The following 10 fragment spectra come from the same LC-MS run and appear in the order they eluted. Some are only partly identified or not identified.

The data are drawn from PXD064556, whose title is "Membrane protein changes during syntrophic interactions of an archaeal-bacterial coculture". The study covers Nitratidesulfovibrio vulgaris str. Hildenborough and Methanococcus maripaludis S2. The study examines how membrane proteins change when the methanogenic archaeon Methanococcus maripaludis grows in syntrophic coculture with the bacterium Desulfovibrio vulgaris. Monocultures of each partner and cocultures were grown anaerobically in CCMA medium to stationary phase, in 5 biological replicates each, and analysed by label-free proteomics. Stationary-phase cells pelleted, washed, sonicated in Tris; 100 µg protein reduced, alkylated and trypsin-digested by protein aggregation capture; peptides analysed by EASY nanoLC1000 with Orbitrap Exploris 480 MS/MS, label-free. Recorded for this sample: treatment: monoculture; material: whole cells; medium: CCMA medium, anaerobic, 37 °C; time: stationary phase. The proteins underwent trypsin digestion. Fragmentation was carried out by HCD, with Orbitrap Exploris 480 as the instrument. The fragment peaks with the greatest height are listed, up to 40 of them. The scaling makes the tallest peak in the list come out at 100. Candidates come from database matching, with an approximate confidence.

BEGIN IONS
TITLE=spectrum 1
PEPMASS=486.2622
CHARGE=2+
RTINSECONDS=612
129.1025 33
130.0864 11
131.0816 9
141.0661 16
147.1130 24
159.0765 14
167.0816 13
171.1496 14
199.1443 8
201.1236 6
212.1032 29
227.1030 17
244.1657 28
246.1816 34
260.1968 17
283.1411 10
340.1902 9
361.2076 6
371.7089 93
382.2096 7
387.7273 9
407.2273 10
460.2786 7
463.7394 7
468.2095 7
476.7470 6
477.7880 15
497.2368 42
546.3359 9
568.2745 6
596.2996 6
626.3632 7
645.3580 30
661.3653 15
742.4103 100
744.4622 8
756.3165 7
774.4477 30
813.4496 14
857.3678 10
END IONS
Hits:
1. ASAPGQVDVK | high, 99%
Formula: C41H70N12O15; Share of listed intensity explained: 66%; Bonds covered: 7 of 9; Source protein: 3-dehydroquinate dehydratase (aroD, Q6LXF7); Location: 199-208; Measured neutral mass: 970.510 Da
Interpreted peaks: 129.1025 = y1-H2O; 130.0864 = y1-NH3; 131.0816 = a2; 141.0661 = b2-H2O; 147.1130 = y1; 159.0765 = b2; 212.1032 = b3-H2O; 246.1816 = y2; 283.1411 = int(PGQ); 361.2076 = y3; 371.7089 = y7²⁺; 382.2096 = int(PGQV); 407.2273 = y8²⁺; 460.2786 = y4; 497.2368 = int(PGQVD); 645.3580 = y6; 742.4103 = y7; 813.4496 = y8

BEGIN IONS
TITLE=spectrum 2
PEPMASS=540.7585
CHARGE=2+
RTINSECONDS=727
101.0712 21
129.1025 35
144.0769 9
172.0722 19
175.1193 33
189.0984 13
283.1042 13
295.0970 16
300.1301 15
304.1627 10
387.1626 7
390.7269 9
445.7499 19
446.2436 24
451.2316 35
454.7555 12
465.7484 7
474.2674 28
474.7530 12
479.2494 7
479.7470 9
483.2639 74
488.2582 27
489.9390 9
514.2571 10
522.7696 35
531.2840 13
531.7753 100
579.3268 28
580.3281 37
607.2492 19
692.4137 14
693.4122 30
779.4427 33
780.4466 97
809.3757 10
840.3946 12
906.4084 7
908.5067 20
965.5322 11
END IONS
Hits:
1. DRGYDIGER | fairly high, 90%
Formula: C44H69N15O17; Share of listed intensity explained: 11%; Bonds covered: 4 of 8; Source protein: Global nitrogen regulator NrpR (nrpR, Q6LZL7); Location: 31-39; Measured neutral mass: 1079.502 Da
Interpreted peaks: 175.1193 = y1; 304.1627 = y2; 474.2674 = y4; 607.2492 = b5; 809.3757 = y7
Apparently also in the isolation window: NGQSLKFER/2 at m/z 539.79, with 172.0722 = b2; 300.1301 = b3; 387.1626 = b4; 451.2316 = y3; 579.3268 = y4; 692.4137 = y5; 779.4427 = y6

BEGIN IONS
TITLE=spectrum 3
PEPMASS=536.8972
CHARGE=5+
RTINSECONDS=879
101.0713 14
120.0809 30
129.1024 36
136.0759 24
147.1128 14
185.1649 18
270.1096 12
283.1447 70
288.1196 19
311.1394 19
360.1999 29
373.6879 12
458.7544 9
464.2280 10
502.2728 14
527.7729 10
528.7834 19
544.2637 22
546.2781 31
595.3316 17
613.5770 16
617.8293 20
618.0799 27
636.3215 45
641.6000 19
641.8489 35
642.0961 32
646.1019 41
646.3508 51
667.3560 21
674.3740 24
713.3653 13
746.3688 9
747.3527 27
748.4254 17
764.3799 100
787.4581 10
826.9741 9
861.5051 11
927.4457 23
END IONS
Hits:
1. VLRPSQSEMGHVDKAALLESKKEK | fairly high, 90%
Formula: C115H198N34O37S; Share of listed intensity explained: 16%; Bonds covered: 6 of 23; Source protein: Glutamyl-tRNA(Gln) amidotransferase subunit E (gatE, Q6LXT2); Location: 46-69; Measured neutral mass: 2679.450 Da
Interpreted peaks: 101.0713 = Q immonium; 129.1024 = y1-H2O; 147.1128 = y1; 185.1649 = a2; 595.3316 = y16³⁺; 667.3560 = y18³⁺; 748.4254 = y6; 826.9741 = y15²⁺; 861.5051 = y7
Apparently also in the isolation window: ASELKWGQR/2 at m/z 537.79, with 288.1196 = b3; 360.1999 = y3; 546.2781 = y4; 674.3740 = y5; 787.4581 = y6

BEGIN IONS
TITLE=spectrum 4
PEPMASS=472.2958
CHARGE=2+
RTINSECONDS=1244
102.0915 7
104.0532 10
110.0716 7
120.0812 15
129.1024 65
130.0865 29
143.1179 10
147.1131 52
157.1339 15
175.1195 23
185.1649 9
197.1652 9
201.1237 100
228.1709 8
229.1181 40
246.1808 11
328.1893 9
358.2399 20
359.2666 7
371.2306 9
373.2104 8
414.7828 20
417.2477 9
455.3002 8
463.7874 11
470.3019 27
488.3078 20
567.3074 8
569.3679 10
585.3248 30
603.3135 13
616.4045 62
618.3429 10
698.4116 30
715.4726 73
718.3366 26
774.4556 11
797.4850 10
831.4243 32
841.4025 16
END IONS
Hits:
1. DLVKEIVK | high, 99%
Formula: C43H78N10O13; Share of listed intensity explained: 72%; Bonds covered: 7 of 7; Source protein: (5-formylfuran-3-yl)methyl phosphate synthase (mfnB, Q6LZC1); Location: 225-232; Measured neutral mass: 942.577 Da
Interpreted peaks: 129.1024 = y1-H2O; 130.0865 = y1-NH3; 147.1131 = y1; 201.1237 = a2; 228.1709 = y2-H2O; 229.1181 = b2; 246.1808 = y2; 328.1893 = b3; 358.2399 = y6²⁺; 359.2666 = y3; 371.2306 = int(KEI); 414.7828 = y7²⁺; 463.7874 = prec-NH3²⁺; 470.3019 = y4-H2O; 488.3078 = y4; 567.3074 = b5-H2O; 585.3248 = b5; 616.4045 = y5; 698.4116 = b6; 715.4726 = y6; 797.4850 = b7

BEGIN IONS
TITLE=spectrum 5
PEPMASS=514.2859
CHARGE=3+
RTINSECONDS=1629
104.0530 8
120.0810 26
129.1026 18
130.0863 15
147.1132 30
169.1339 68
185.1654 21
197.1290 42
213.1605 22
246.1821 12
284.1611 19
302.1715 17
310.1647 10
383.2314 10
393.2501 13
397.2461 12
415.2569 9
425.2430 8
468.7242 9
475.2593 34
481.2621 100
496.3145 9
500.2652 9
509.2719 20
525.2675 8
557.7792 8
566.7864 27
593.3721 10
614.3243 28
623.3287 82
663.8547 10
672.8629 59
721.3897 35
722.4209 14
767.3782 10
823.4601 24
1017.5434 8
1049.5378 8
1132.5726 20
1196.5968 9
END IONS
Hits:
1. VPVIDGHTESIFVK | high, 99%
Formula: C71H113N17O21; Share of listed intensity explained: 79%; Bonds covered: 10 of 13; Source protein: Aspartate-semialdehyde dehydrogenase (asd, Q6LXG0); Location: 238-251; Measured neutral mass: 1539.836 Da
Interpreted peaks: 120.0810 = F immonium; 129.1026 = y1-H2O; 130.0863 = y1-NH3; 147.1132 = y1; 169.1339 = a2; 185.1654 = int(VI-CO); 197.1290 = b2; 213.1605 = int(VI); 246.1821 = y2; 393.2501 = y3; 425.2430 = int(PVID); 481.2621 = y13³⁺; 500.2652 = y9-H2O²⁺; 509.2719 = y9²⁺; 557.7792 = y10-H2O²⁺; 566.7864 = y10²⁺; 593.3721 = y5; 614.3243 = y11-H2O²⁺; 623.3287 = y11²⁺; 663.8547 = y12-H2O²⁺; 672.8629 = y12²⁺; 721.3897 = y13²⁺; 823.4601 = y7; 1017.5434 = y9; 1132.5726 = y10

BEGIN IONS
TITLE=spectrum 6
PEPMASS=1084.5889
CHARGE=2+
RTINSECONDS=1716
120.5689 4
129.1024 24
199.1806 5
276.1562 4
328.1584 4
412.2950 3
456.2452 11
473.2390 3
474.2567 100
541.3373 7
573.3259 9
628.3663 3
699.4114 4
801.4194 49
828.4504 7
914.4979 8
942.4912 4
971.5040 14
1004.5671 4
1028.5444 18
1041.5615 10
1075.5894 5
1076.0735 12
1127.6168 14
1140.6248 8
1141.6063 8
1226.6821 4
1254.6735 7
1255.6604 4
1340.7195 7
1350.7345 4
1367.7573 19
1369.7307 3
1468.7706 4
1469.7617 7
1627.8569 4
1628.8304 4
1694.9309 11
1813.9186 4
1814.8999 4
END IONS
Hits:
1. ILKGESAENVVNLPMVPTEK | high, 99%
Formula: C95H162N24O31S; Share of listed intensity explained: 90%; Bonds covered: 15 of 19; Source protein: D-3-phosphoglycerate dehydrogenase (serA, Q6LWW6); Location: 300-319; Measured neutral mass: 2167.163 Da
Interpreted peaks: 129.1024 = y1-H2O; 199.1806 = a2; 276.1562 = y2; 412.2950 = b4; 456.2452 = y4-H2O; 474.2567 = y4; 541.3373 = b5; 573.3259 = y5; 628.3663 = b6; 699.4114 = b7; 801.4194 = y7; 828.4504 = b8; 914.4979 = y8; 942.4912 = b9; 971.5040 = y18²⁺; 1028.5444 = y9; 1041.5615 = b10; 1075.5894 = prec-H2O²⁺; 1076.0735 = prec-NH3²⁺; 1127.6168 = y10; 1140.6248 = b11; 1226.6821 = y11; 1254.6735 = b12; 1340.7195 = y12; 1350.7345 = b13-NH3; 1367.7573 = b13; 1469.7617 = y13; 1627.8569 = y15; 1694.9309 = b16; 1813.9186 = y17

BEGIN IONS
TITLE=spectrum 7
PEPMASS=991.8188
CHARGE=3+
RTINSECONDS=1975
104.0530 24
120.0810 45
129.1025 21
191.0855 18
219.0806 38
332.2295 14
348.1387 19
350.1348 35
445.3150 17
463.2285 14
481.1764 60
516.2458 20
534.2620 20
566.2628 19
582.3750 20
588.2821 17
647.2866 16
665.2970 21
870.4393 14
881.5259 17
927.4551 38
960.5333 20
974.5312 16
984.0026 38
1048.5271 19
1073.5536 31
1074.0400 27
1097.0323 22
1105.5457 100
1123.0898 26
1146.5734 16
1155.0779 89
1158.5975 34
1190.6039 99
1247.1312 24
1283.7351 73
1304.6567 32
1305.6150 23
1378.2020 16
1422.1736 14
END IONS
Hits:
1. MSFDLAVNELGGHSLMM[+15.9949]NEGEIHLGKK | low, 55%
2. MSFDLAVNELGGHSLM[+15.9949]MNEGEIHLGKK | low, 45%
Source protein: Ornithine carbamoyltransferase (argF, Q6LZS1); Location: 52-78; Measured neutral mass: 2972.435 Da
Interpreted peaks (best match): 104.0530 = M immonium; 120.0810 = F immonium; 129.1025 = y1-H2O; 191.0855 = a2; 219.0806 = b2; 332.2295 = y3; 348.1387 = b3-H2O; 350.1348 = int(SFD); 445.3150 = y4; 481.1764 = b4; 582.3750 = y5; 647.2866 = b6-H2O; 665.2970 = b6; 870.4393 = y15²⁺; 881.5259 = y8; 927.4551 = y17²⁺; 984.0026 = y18²⁺; 1048.5271 = y19²⁺; 1097.0323 = y20-NH3²⁺; 1105.5457 = y20²⁺; 1146.5734 = y21-NH3²⁺; 1155.0779 = y21²⁺; 1158.5975 = y22-CH4SO²⁺; 1190.6039 = y22²⁺; 1247.1312 = y23²⁺; 1304.6567 = y24²⁺; 1378.2020 = y25²⁺

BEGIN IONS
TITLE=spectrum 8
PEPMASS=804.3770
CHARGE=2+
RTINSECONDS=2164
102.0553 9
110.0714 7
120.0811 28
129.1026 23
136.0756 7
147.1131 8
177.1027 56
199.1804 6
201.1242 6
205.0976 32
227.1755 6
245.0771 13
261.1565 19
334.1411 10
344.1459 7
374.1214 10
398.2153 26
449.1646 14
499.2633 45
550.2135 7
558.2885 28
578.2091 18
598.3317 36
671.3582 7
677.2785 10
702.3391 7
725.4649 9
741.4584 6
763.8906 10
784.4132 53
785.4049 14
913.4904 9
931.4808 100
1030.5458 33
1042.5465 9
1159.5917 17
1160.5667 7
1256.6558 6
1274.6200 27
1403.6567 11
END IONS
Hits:
1. GFEDEVFWVTHGGK | high, 99%
Formula: C75H102N18O22; Share of listed intensity explained: 84%; Bonds covered: 11 of 13; Source protein: Proline--tRNA ligase (proS, Q6LZD3); Location: 76-89; Measured neutral mass: 1606.739 Da
Interpreted peaks: 102.0553 = E immonium; 110.0714 = H immonium; 120.0811 = F immonium; 129.1026 = y1-H2O; 147.1131 = y1; 177.1027 = a2; 201.1242 = int(VT); 205.0976 = b2; 245.0771 = int(ED); 261.1565 = y3; 334.1411 = b3; 344.1459 = int(DEV); 374.1214 = int(EDE); 398.2153 = y4; 449.1646 = b4; 499.2633 = y5; 550.2135 = a5; 578.2091 = b5; 598.3317 = y6; 677.2785 = b6; 702.3391 = y12²⁺; 784.4132 = y7; 931.4808 = y8; 1030.5458 = y9; 1159.5917 = y10; 1274.6200 = y11; 1403.6567 = y12

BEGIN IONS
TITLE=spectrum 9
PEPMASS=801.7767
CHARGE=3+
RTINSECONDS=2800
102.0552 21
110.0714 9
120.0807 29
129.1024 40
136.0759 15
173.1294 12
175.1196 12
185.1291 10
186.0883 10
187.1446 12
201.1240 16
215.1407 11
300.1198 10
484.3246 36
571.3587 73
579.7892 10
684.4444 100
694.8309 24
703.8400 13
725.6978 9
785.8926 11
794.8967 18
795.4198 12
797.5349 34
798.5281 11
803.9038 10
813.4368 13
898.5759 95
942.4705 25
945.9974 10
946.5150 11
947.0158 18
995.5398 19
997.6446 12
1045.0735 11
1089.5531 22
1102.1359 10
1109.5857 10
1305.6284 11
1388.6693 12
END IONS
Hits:
1. IAEKIEEEFSETVTILSPIVR | high, 99%
Formula: C108H179N25O36; Share of listed intensity explained: 73%; Bonds covered: 11 of 20; Source protein: UvrABC system protein A (uvrA, Q6LZA0); Location: 135-155; Measured neutral mass: 2402.308 Da
Interpreted peaks: 102.0552 = E immonium; 120.0807 = F immonium; 173.1294 = int(TV-CO); 175.1196 = y1; 185.1291 = b2; 187.1446 = int(TI-CO); 201.1240 = int(TV); 215.1407 = int(TI); 484.3246 = y4; 571.3587 = y5; 579.7892 = b10-H2O²⁺; 684.4444 = y6; 694.8309 = b12-H2O²⁺; 703.8400 = b12²⁺; 794.8967 = b14-H2O²⁺; 795.4198 = b7-H2O; 797.5349 = y7; 803.9038 = b14²⁺; 813.4368 = b7; 898.5759 = y8; 997.6446 = y9; 1089.5531 = b9; 1305.6284 = b11; 1388.6693 = b12-H2O

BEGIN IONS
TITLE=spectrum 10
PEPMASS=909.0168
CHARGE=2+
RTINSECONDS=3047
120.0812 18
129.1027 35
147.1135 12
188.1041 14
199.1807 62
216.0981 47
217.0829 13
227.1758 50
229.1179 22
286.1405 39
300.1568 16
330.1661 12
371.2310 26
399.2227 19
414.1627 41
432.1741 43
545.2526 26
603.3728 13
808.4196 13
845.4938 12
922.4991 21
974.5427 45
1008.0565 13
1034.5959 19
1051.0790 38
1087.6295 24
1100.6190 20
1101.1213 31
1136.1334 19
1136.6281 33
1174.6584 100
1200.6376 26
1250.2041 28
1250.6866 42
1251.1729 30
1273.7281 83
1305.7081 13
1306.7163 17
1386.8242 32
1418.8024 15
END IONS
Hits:
1. IDGIIDGVLIEQFVTGK | fairly high, 90%
Formula: C83H137N19O26; Share of listed intensity explained: 21%; Bonds covered: 7 of 16; Source protein: acetate--CoA ligase (ADP-forming) (acd, Q6M0L7); Location: 572-588; Measured neutral mass: 1816.019 Da
Interpreted peaks: 120.0812 = F immonium; 129.1027 = y1-H2O; 147.1135 = y1; 229.1179 = b2; 286.1405 = b3; 371.2310 = a4; 399.2227 = b4; 808.4196 = y7; 1034.5959 = y9; 1305.7081 = y12; 1306.7163 = y12 M+1; 1418.8024 = y13